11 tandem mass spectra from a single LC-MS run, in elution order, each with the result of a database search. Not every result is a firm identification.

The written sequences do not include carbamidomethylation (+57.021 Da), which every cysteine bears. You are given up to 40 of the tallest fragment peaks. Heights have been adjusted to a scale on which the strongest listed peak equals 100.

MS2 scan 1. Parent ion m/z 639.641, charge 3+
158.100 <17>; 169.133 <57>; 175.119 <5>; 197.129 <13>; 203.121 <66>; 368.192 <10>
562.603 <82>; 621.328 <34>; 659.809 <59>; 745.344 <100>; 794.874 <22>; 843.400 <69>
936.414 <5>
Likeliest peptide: MVPVGNPSQAQKQDCTR at M+1 90%
Elemental formula: C77H130N26O27S2; Monoisotopic mass: 1914.9040 Da; From protein: Metallopeptidase (PP_2238, Q88KQ2); Protein positions: 449-465; Order taken from the database: M1-V2, G5-N6, P7-T16
Assigned peaks: 169.13 = internal VP-CO; 175.12 = y_1; 197.13 = internal VP; 203.12 = a_2; 368.19 = internal PVGN; 562.60 = y_15^3; 659.81 = y_11^2; 745.34 = y_13^2; 794.87 = y_14^2; 843.40 = y_15^2

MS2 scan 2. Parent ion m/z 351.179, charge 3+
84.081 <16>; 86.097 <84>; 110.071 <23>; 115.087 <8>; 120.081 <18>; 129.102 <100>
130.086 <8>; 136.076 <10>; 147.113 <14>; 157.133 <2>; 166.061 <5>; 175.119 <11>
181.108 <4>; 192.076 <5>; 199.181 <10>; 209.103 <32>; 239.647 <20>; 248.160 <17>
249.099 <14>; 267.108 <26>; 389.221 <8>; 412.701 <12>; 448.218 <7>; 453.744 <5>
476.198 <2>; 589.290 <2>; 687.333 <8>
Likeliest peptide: GVAHFYQ(+0.98)TK 95%
Elemental formula: C49H70N12O14; Monoisotopic mass: 1050.5134 Da; From protein: Cysteine desulfurase IscS (iscS, Q88PK8); Protein positions: 85-93; Order taken from the database: G1-V2, F5-Q7
Assigned peaks: 84.08 = immonium K-NH3; 110.07 = immonium H; 120.08 = immonium F; 129.10 = a_2; 130.09 = y_1-NH3; 136.08 = immonium Y; 147.11 = y_1; 181.11 = internal AH-CO; 209.10 = internal AH; 248.16 = y_2; 412.70 = y_6^2; 448.22 = y_7^2; 687.33 = y_5

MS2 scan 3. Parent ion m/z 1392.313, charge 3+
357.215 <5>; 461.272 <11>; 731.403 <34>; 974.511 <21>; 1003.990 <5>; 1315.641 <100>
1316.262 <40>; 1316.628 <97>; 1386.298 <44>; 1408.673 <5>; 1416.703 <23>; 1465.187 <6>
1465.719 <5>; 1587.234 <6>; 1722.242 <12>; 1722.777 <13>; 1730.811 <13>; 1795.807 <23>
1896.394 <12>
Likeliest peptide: LDGVAEESSNGWNNAGTGHSALAELNYTPEDKDGNVNISK at M+1 50%
Assigned peaks: 461.27 = y_4; 731.40 = y_7; 974.51 = y_9; 1003.99 = y_18^2; 1315.64 = y_12; 1386.30 = p-NH3^3; 1416.70 = y_13; 1465.19 = y_28^2; 1722.24 = b_33^2; 1730.81 = y_33^2

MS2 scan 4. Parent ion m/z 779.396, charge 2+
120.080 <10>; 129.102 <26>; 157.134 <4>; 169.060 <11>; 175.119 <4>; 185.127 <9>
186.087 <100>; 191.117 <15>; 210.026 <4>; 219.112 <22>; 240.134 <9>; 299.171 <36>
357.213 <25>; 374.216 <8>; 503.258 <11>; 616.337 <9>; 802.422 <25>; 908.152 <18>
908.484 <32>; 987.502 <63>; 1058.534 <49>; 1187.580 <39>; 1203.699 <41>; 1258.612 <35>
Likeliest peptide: GQLAEAGQWLEQAR at M+1 99%
Elemental formula: C67H105N21O22; Monoisotopic mass: 1555.7743 Da; From protein: Sel1 repeat family protein (PP_0863, Q88PI7); Protein positions: 198-211; Order taken from the database: G1-Q2, G7-Q8, Q12-A13
Assigned peaks: 157.13 = internal LA-CO; 169.06 = b_2-NH3; 175.12 = y_1; 185.13 = internal LA; 186.09 = b_2; 299.17 = b_3; 374.22 = y_3; 503.26 = y_4; 616.34 = y_5; 802.42 = y_6; 987.50 = y_8; 1058.53 = y_9; 1187.58 = y_10; 1258.61 = y_11

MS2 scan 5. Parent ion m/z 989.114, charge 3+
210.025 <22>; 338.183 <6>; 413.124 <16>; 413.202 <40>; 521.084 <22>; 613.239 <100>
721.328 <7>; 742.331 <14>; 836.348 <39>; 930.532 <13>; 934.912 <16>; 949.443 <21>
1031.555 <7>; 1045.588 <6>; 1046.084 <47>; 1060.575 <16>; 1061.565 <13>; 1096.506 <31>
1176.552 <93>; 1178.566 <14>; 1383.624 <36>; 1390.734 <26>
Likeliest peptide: VTHCDPRPEGGFEVGTEFIDMTDAQR at M+1 90%
Elemental formula: C125H190N36O44S2; Monoisotopic mass: 2963.3178 Da; From protein: PilZ domain-containing protein (PP_2153, Q88KY6); Protein positions: 108-133; Order taken from the database: V1-H3, C4-D5, P6-V14, G15-E17, M21-R26
Assigned peaks: 338.18 = b_3; 413.12 = internal HCD; 613.24 = b_5; 721.33 = y_6; 836.35 = y_7; 934.91 = b_17^2; 949.44 = y_8; 1096.51 = y_9; 1176.55 = y_21^2; 1383.62 = y_12

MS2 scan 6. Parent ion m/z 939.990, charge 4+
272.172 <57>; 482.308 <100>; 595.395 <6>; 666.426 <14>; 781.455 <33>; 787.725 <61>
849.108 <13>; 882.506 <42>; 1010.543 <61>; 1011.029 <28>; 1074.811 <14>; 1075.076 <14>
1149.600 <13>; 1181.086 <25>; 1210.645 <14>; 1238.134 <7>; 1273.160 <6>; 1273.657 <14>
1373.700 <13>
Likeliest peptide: EAFRLAEEEKPGAVHLELPEDIAAEQTDALPIPR at M+2 90%
Elemental formula: C166H264N44O55; Monoisotopic mass: 3753.9214 Da; From protein: Acetolactate synthase (PP_1157, Q877U6); Protein positions: 141-174; Order taken from the database: E1-D21, I22-A23, A24-E25, P31-I32, P33-R34
Assigned peaks: 272.17 = y_2; 482.31 = y_4; 595.40 = y_5; 666.43 = y_6; 781.46 = y_7; 787.73 = b_21^3; 849.11 = b_23^3; 882.51 = y_8; 1010.54 = y_9; 1181.09 = b_21^2; 1210.65 = y_11; 1273.16 = b_23^2; 1273.66 = b_23^2 isotope

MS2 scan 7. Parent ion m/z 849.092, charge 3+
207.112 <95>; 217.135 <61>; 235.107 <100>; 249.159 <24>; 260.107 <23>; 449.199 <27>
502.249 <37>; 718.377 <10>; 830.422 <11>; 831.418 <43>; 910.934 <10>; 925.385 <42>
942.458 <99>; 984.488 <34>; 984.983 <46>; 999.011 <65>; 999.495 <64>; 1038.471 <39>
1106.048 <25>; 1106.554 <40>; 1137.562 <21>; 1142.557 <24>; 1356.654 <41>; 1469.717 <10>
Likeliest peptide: AYVDVLGQTQLYDFDDVGRLEK at M+1 90%
Elemental formula: C114H174N28O38; Monoisotopic mass: 2543.2544 Da; From protein: YD repeat-containing protein (PP_1887, Q88LP2); Protein positions: 1001-1022; Order taken from the database: A1-Y2, Q8-Q10, Y12-K22
Assigned peaks: 207.11 = a_2; 235.11 = b_2; 449.20 = b_4; 718.38 = b_7; 942.46 = y_16^2; 999.01 = y_17^2; 1106.05 = y_19^2; 1106.55 = y_19^2 isotope; 1356.65 = y_11; 1469.72 = y_12

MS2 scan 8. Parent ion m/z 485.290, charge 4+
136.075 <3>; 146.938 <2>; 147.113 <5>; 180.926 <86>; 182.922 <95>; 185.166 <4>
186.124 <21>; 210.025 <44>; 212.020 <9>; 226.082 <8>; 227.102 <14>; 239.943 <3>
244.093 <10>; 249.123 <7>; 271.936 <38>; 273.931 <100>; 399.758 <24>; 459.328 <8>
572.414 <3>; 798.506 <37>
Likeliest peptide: IKFFLFENVPEILAKK at M+2 90%
Elemental formula: C96H150N20O22; Monoisotopic mass: 1935.1234 Da; From protein: DNA (cytosine-5-)-methyltransferase (PP_3989, Q88FU3); Protein positions: 141-156; Order taken from the database: I1-V9, P10-E11, L13-K15
Assigned peaks: 147.11 = y_1; 186.12 = b_3-H2O^2; 399.76 = y_7^2; 459.33 = y_4; 572.41 = y_5; 798.51 = y_7

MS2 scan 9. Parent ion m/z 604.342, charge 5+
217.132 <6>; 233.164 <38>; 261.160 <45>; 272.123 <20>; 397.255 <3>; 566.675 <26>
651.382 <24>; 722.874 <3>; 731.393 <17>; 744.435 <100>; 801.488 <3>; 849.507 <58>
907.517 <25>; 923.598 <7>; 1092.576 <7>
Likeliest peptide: FILLDEPFAGVDPISVGDIKQIIHHLK at M+3 60%
Assigned peaks: 233.16 = a_2; 261.16 = b_2; 272.12 = internal GVD; 397.26 = y_3; 566.68 = y_15^3; 651.38 = y_11^2; 731.39 = b_6; 744.44 = y_13^2; 849.51 = y_15^2

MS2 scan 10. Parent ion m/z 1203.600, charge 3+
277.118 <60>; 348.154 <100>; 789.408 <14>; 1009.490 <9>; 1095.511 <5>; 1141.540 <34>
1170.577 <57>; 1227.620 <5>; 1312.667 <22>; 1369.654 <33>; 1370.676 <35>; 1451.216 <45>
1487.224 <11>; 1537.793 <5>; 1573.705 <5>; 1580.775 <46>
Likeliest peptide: FEAVSTAYDGIIPALLTDKFDMIGSGM(+15.99)TLTQER at M+2 50%; alternatively FEAVSTAYDGIIPALLTDKFDM(+15.99)IGSGMTLTQER at M+2 10%
Assigned peaks, taking the likeliest candidate: 277.12 = b_2; 348.15 = b_3; 1095.51 = y_10; 1170.58 = y_21^2; 1451.22 = y_26^2; 1580.78 = y_29^2

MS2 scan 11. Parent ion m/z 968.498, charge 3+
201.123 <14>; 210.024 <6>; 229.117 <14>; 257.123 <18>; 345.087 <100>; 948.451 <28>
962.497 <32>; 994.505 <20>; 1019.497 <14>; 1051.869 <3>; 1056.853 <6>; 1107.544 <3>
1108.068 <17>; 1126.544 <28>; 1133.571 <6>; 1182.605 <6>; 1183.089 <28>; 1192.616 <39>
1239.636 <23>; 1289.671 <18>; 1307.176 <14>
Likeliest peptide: none found

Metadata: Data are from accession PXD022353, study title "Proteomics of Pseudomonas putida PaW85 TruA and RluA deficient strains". The sample material stems from Pseudomonas putida KT2440. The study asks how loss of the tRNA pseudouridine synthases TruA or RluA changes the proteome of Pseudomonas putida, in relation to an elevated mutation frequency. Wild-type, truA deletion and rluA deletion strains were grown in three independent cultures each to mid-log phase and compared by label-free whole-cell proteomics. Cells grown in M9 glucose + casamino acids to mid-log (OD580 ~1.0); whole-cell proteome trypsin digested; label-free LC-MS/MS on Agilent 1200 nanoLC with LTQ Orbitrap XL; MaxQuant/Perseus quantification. The sample: strain: PaW85 (KT2440 isogenic); material: whole cells; genotype: rluA deletion; medium: M9 glucose + casamino acids; time: mid-log phase. The sample was digested using trypsin. Tandem mass spectra were obtained on LTQ Orbitrap XL.